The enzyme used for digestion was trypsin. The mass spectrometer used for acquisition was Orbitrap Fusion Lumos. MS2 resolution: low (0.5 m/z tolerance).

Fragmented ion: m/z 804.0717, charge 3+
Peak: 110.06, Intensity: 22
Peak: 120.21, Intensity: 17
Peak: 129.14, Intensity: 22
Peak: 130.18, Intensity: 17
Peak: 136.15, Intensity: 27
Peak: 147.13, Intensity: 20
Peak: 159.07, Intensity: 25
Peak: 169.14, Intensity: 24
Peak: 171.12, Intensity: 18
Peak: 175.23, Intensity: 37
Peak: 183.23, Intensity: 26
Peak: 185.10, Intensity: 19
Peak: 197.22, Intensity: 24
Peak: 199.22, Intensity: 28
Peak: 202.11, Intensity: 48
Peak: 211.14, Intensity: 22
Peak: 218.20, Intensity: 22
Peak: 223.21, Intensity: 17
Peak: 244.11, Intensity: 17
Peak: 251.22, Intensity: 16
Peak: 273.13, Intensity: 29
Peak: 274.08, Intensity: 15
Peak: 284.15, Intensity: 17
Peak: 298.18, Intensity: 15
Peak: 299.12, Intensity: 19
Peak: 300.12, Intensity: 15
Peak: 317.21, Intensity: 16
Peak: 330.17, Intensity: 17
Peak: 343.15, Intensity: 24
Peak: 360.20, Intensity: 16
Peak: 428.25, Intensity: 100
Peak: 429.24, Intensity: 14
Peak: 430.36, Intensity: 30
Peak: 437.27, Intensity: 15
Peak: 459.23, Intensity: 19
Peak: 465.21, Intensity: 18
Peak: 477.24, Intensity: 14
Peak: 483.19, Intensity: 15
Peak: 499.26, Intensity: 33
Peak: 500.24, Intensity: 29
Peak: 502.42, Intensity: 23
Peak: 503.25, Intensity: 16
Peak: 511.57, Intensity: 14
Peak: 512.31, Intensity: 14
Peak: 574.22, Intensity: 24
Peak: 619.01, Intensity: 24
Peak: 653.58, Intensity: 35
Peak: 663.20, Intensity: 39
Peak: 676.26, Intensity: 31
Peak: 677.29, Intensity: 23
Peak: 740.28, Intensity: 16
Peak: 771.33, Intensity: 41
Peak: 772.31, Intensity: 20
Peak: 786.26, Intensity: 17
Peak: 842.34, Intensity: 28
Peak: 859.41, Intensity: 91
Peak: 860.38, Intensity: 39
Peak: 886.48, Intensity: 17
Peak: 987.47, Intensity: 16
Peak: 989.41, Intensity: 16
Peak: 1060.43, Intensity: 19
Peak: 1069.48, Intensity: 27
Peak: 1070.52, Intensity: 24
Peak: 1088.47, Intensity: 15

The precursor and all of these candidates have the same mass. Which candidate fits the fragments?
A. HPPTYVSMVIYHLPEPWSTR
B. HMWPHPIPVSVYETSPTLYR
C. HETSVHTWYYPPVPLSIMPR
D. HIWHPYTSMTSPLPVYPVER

D
Matched b and y fragment ions: 4 for A, 3 for B, 4 for C and 12 for D.

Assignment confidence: 99%
Peak assignments: 110.06 -> imm H | 136.15 -> imm Y | 159.07 -> imm W | 175.23 -> y1 | 202.11 -> y3(2+) | 430.36 -> y7(2+) | 437.27 -> b3 | 483.19 -> y4-NH3 | 500.24 -> y4 | 574.22 -> b4 | 663.20 -> y5 | 842.34 -> y7-NH3 | 859.41 -> y7 | 860.38 -> y7 isotope | 987.47 -> y17(2+) | 1069.48 -> y9